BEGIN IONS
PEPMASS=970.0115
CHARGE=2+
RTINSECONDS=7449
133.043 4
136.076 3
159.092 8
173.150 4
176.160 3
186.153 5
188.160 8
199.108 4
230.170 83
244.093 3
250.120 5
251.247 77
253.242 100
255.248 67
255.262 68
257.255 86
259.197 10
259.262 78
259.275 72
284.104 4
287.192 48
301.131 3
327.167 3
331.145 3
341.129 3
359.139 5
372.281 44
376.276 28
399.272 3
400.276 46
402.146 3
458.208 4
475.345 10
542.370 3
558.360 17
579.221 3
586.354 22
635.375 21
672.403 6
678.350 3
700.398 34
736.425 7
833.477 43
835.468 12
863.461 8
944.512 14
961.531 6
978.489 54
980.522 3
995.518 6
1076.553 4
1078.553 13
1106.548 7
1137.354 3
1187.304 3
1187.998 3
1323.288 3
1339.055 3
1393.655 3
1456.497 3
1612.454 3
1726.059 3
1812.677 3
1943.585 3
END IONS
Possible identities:
1. (tmt)-GLWNYDQPTC(cam)VK(tmt) - 99%
Modified residues: a TMT 6/10/11-plex tag on the N-terminus, carbamidomethylation on C10 and a TMT 6/10/11-plex tag on K12
Elemental formula: C82[13C]8H137N19[15N]2O24S
Theoretical neutral mass: 1938.0075 Da
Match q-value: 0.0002
Source protein: Sushi domain-containing protein (MGAL_10B057412, A0A8B6FE60)
Position in protein: 445-456
Organism: Mytilus galloprovincialis
Fragment assignments: {"376.276": "y1", "475.345": "y2", "635.375": "y3", "736.425": "y4", "833.477": "y5", "961.531": "y6", "1076.553": "y7", "287.192": "b1", "400.276": "b2", "586.354": "b3", "700.398": "b4", "863.461": "b5", "978.489": "b6", "1106.548": "b7", "944.512": "y6-NH3", "259.197": "a1", "372.281": "a2", "558.360": "a3", "672.403": "a4", "835.468": "a5", "1078.553": "a7", "327.167": "internal QPT", "341.129": "internal PTC(cam)-H2O", "359.139": "internal PTC(cam)", "458.208": "internal PTC(cam)V", "579.221": "internal WNYD", "133.043": "immonium C(cam)", "136.076": "immonium Y", "159.092": "immonium W", "230.170": "cleaved tag"}

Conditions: Taxonomy: Mytilus galloprovincialis. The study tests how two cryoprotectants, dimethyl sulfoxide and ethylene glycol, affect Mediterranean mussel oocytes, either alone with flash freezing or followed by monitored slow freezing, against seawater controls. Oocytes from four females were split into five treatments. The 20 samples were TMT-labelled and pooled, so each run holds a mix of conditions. Recorded for this sample: material: oocytes; multiplexed conditions: seawater control, DMSO 1.5 M, ethylene glycol 1.5 M, each cryoprotectant with flash freezing or monitored slow freezing; fraction: 6. enzyme=trypsin. Instrument: LTQ Orbitrap Elite.